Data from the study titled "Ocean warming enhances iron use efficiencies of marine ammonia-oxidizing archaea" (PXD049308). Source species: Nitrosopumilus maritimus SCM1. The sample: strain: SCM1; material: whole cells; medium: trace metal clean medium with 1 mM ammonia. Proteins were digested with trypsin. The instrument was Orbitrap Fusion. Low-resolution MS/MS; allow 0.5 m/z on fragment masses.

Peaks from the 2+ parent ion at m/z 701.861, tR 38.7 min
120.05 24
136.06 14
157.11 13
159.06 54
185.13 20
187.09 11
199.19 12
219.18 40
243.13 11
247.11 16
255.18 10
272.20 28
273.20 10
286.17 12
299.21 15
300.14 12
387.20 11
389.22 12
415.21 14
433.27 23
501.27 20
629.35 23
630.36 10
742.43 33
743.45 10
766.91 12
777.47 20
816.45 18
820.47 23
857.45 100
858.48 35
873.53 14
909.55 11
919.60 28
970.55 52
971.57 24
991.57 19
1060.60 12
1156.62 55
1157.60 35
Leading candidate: FVWIDLQNPDR
Estimated probability: 0.95
PTMs: none; Calculated monoisotopic mass: 1401.7041 Da; Intensity explained: 65%; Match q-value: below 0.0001; Order taken from the database: F1-V2, P9-R11
Fragment assignments: y7+ 857.45; y9+ 1156.62; immonium W 159.06; y8+ 970.55; a2+ 219.18; y7+ isotope 858.48; y9+ isotope 1157.60; y6+ 742.43; y2-H2O+ 272.20; y8+ isotope 971.57; y5+ 629.35; b3+ 433.27; y4+ 501.27; b2+ 247.11; b3-H2O+ 415.21; y1-H2O+ 157.11; y3+ 387.20; y6+ isotope 743.45; y5+ isotope 630.36